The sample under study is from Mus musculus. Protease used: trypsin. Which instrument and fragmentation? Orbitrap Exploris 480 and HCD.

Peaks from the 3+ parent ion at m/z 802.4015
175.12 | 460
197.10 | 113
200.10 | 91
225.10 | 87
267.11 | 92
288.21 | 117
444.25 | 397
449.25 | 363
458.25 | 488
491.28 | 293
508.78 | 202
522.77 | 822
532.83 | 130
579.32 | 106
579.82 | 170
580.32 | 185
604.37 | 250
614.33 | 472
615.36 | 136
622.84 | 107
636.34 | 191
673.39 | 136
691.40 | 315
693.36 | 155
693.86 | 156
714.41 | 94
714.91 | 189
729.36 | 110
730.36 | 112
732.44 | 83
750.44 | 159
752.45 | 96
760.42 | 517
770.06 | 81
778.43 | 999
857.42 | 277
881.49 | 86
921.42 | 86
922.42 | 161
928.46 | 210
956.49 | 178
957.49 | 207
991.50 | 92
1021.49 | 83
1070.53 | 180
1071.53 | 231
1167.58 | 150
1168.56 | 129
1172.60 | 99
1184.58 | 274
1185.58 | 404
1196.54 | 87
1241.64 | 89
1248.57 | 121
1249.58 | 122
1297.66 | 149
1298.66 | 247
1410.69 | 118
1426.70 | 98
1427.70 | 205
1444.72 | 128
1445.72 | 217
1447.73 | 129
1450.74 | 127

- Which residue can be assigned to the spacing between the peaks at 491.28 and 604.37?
  The residue matching the gap of 113.09 is leucine or isoleucine (L/I), residue mass 113.08.

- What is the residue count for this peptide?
  The peptide has 18 residues.

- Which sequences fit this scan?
  * [+304.2071]-GEISSHELNNVQDNEM[+15.9949]LR (99%)

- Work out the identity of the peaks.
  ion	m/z
y1	175.12
int. SH-CO	197.10
int. SH	225.10
int. HE	267.11
y2	288.21
b6-H2O++	449.25
b6++	458.25
b2	491.28
b7++	522.77
b8++	579.32
b3	604.37
y5-CH4SO	614.33
b9++	636.34
b4-H2O	673.39
b4	691.40
b10++	693.36
b10++ isotope	693.86
y6-CH4SO	729.36
a5	750.44
b5-H2O	760.42
b5	778.43
y7-CH4SO	857.42
y7	921.42
y8-CH4SO	956.49
y8-CH4SO isotope	957.49
y9-CH4SO	1070.53
y9-CH4SO isotope	1071.53
y10-CH4SO	1184.58
y10	1248.57
y10 isotope	1249.58
y11-CH4SO	1297.66
y12-CH4SO	1426.70

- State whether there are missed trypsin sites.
  Missed sites: 0.

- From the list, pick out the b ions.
  b2, b3, b4, b5, b6, b7, b8, b9 and b10.

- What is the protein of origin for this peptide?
  Sodium/hydrogen exchanger 6 (Slc9a6, A1L3P4), residues 158 to 175.

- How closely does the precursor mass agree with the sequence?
  Computed m/z 802.3944, giving +8.9 ppm error.